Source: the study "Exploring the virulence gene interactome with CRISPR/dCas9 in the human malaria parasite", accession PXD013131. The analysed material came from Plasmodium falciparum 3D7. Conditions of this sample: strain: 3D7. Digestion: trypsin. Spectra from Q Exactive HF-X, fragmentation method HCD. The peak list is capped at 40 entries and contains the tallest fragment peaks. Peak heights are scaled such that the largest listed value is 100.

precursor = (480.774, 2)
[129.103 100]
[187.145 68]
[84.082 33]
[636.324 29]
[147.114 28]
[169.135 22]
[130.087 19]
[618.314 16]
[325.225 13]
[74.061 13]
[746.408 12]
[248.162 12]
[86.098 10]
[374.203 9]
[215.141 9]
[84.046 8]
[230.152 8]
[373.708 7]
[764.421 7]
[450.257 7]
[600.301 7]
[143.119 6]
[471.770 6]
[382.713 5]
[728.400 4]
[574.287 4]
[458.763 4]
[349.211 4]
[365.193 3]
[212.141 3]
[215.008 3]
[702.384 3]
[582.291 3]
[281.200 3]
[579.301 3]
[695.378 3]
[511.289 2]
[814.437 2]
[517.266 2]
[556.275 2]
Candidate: TLKGE(-h2o)TTTK 0.65 / T(-h2o)LKGETTTK 0.10 / none of these 0.25
The peaks do not settle the modification site.
Neutral mass: 959.533 Da
Interpreted peaks (top candidate):
74.061 a1
84.082 imm. K-NH3
86.098 imm. L/I
129.103 y1-H2O
130.087 y1-NH3
147.114 y1
187.145 a2
215.141 b2
230.152 y2-H2O
248.162 y2
325.225 b3-H2O
349.211 y3
365.193 y7-NH3 2+
373.708 y7 2+
450.257 y4
471.770 p-H2O 2+
511.289 b5
600.301 y6-H2O
618.314 y6
695.378 b7-H2O
728.400 y7-H2O
746.408 y7
814.437 b8